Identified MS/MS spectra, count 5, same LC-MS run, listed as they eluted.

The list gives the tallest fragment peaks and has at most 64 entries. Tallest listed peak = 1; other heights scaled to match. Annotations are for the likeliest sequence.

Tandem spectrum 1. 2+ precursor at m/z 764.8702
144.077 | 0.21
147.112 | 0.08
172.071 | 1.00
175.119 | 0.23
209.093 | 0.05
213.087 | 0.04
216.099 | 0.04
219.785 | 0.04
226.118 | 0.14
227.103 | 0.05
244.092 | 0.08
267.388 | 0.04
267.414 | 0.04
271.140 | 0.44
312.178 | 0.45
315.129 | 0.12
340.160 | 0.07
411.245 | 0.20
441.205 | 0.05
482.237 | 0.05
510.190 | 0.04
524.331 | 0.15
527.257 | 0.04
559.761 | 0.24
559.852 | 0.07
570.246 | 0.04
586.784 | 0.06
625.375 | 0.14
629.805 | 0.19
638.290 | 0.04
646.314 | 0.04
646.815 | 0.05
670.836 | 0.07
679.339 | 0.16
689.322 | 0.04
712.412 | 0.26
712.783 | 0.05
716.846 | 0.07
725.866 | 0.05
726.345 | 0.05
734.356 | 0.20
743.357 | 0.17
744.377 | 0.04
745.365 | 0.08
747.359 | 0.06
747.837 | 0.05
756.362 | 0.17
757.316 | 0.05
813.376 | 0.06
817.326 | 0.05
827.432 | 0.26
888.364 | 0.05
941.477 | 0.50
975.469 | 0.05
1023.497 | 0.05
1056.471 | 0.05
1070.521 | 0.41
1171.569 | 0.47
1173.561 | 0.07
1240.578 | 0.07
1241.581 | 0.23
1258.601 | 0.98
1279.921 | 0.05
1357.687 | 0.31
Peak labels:
a1: 144.077
b1: 172.071
y1: 175.119
int(EN-CO): 216.099
int(EN): 244.092
b2: 271.140
y2: 312.178
b3-H2O: 340.160
y3: 411.245
b4-H2O: 441.205
y4: 524.331
b5-H2O: 570.246
y5: 625.375
y11++: 629.805
y12++: 679.339
y6: 712.412
prec-NH3++: 756.362
b7: 817.326
y7: 827.432
y8: 941.477
y9: 1070.521
y10: 1171.569
y11-NH3: 1241.581
y11: 1258.601
Plausible peptides:
- [+43.0058]-QVSTENDSTLVHR | 99%
Precursor mass error: -1.2 ppm; Cleavages seen: 12 of 12

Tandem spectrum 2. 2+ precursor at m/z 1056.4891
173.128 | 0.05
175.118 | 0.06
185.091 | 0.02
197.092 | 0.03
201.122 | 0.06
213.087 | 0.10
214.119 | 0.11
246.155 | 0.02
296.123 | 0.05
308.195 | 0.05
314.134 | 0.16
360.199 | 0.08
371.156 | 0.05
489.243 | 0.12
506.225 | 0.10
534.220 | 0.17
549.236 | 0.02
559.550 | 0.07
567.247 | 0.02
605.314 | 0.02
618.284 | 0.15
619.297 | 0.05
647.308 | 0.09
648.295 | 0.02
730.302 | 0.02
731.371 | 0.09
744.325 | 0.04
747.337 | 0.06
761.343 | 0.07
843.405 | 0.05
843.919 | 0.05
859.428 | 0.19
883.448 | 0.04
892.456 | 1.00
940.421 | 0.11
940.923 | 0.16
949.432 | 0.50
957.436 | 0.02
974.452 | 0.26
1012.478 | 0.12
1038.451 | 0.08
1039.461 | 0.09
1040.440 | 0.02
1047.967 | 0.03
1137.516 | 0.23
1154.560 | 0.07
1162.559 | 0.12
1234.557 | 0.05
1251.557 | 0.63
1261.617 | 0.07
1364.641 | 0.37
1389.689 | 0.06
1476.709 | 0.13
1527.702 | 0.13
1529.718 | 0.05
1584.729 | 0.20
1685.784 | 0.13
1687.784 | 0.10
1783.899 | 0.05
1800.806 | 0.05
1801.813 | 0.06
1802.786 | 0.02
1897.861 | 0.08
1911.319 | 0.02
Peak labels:
y1: 175.118
int(PD-CO): 185.091
b2-NH3: 197.092
int(PD): 213.087
b2: 214.119
y2: 246.155
int(PDT-H2O): 296.123
int(PDT): 314.134
y3: 360.199
int(PDTG): 371.156
y4: 489.243
int(INYD): 506.225
int(PDTGY): 534.220
b6-NH3: 567.247
y5: 618.284
int(PDTGYI): 647.308
b7-NH3: 730.302
y6: 731.371
b7: 747.337
y14++: 843.405
y7: 859.428
y16-H2O++: 940.421
y16-NH3++: 940.923
y16++: 949.432
b9-NH3: 957.436
b9: 974.452
b10: 1137.516
b11-H2O: 1234.557
y10: 1251.557
y11: 1364.641
y12: 1527.702
y13: 1584.729
y14: 1685.784
y15: 1800.806
y15 isotope: 1801.813
y16: 1897.861
Plausible peptides:
- VNPDTGYINYDQLEENAR as its M+1 isotope | 90%
Cleavages seen: 16 of 17

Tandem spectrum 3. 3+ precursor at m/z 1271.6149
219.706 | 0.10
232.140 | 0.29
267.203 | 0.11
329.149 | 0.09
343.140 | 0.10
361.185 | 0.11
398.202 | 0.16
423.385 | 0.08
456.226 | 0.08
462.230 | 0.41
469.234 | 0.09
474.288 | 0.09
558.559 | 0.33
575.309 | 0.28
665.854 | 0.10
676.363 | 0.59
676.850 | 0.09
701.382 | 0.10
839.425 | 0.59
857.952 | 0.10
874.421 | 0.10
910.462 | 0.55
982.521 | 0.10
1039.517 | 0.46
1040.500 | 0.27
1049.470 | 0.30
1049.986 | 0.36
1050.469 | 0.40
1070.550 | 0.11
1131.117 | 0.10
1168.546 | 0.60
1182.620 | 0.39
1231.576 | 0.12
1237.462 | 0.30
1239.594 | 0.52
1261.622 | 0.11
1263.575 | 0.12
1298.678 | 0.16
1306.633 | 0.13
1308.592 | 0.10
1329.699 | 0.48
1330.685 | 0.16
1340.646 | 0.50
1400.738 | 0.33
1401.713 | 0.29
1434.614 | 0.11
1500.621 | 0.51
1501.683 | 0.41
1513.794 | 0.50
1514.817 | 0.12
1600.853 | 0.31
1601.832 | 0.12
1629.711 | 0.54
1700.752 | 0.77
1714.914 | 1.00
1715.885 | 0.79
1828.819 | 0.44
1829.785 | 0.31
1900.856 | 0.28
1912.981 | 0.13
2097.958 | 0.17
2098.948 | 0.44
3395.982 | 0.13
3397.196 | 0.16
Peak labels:
y2: 232.140
b4-H2O: 343.140
y3: 361.185
int(PTAQ): 398.202
b5-H2O: 456.226
y4: 462.230
y5: 575.309
y6: 676.363
y7: 839.425
b16++: 857.952
y8: 910.462
y9: 1039.517
y19++: 1049.470
y10: 1168.546
b11: 1182.620
y11: 1239.594
b12: 1329.699
y12: 1340.646
b13: 1400.738
b14: 1513.794
b15: 1600.853
y14: 1629.711
y15: 1700.752
b16: 1714.914
y16: 1828.819
b18: 1912.981
y19: 2097.958
y19 isotope: 2098.948
Plausible peptides:
- AMASINERPVIFALSNPTAQAEC[+57.0215]TAEEAYTLTEGR as its M+1 isotope | 90%
Cleavages seen: 21 of 34

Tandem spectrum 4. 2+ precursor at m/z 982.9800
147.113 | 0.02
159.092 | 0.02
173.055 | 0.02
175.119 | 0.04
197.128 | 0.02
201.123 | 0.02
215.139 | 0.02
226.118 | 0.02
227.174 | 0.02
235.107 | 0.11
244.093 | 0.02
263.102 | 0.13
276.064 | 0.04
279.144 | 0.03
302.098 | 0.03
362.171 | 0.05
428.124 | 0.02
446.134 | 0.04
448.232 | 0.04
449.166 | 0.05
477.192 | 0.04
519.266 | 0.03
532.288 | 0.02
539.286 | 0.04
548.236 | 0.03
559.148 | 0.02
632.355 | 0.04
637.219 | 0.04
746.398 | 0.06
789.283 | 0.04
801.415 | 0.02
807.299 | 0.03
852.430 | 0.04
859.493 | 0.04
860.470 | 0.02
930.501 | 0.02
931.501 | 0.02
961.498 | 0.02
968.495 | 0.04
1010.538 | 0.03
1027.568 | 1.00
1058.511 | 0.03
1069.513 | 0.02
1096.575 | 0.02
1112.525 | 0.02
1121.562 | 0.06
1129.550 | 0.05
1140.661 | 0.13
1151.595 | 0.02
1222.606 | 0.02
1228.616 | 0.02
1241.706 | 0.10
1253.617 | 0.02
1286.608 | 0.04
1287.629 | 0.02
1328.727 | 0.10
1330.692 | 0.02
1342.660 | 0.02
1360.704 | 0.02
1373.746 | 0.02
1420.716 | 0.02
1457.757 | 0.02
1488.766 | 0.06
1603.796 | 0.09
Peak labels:
W immonium: 159.092
y1: 175.119
int(TL-H2O): 197.128
int(TL): 215.139
a2: 235.107
b2: 263.102
int(N[+0.9840]C[+57.0215]): 276.064
b3: 362.171
y3: 448.232
b4: 477.192
y4: 519.266
y5: 632.355
b5: 637.219
y6: 746.398
b7-H2O: 807.299
y7: 859.493
y8: 930.501
y8 isotope: 931.501
y9-NH3: 1010.538
y9: 1027.568
y10: 1140.661
y11: 1241.706
y12: 1328.727
y13: 1488.766
y14: 1603.796
Plausible peptides:
- DFVN[+0.9840]C[+57.0215]STLPALNLASWR | 99%
Precursor mass error: -0.4 ppm; Cleavages seen: 14 of 16

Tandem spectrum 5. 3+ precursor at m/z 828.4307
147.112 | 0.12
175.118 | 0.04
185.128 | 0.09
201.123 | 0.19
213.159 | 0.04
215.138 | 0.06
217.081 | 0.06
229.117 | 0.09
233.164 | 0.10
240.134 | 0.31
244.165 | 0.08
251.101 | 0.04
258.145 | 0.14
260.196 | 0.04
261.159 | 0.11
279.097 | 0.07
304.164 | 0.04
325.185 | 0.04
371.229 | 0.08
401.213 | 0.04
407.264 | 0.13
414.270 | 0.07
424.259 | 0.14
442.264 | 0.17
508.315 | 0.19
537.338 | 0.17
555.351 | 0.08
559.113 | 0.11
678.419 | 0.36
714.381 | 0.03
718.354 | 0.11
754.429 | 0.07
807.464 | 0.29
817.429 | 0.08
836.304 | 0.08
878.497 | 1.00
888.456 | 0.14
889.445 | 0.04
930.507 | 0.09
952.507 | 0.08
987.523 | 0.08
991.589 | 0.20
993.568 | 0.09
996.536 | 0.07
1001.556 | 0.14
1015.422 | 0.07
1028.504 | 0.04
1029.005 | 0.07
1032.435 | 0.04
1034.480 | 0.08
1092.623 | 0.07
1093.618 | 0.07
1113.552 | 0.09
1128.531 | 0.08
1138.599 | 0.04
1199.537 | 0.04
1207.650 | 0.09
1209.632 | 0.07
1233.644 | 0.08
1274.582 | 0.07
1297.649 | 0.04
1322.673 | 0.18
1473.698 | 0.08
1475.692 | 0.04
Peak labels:
y1: 147.112
int(LA): 185.128
int(TV): 201.123
int(VL): 213.159
int(LT): 215.138
int(DT): 217.081
int(FI-CO): 233.164
b3-H2O: 240.134
b3: 258.145
y2: 260.196
int(FI): 261.159
b4: 371.229
y3: 407.264
a5: 414.270
b5-H2O: 424.259
b5: 442.264
y4: 508.315
b6-H2O: 537.338
b6: 555.351
y6: 678.419
y7: 807.464
y8: 878.497
y9: 991.589
y10: 1092.623
y10 isotope: 1093.618
y11: 1207.650
y12: 1322.673
b14-H2O: 1473.698
Plausible peptides:
- GTVLALTENNFDDTIAEGITFIK as its M+1 isotope | 90%
Cleavages seen: 15 of 22

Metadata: The biological material was derived from Homo sapiens. Sample details: strain: NB4; material: cells; medium: RPMI-1640; method: label-free nanoLC-MS/MS, Q Exactive, Top10 HCD. Proteolytic enzyme: trypsin. Fragmentation | HCD.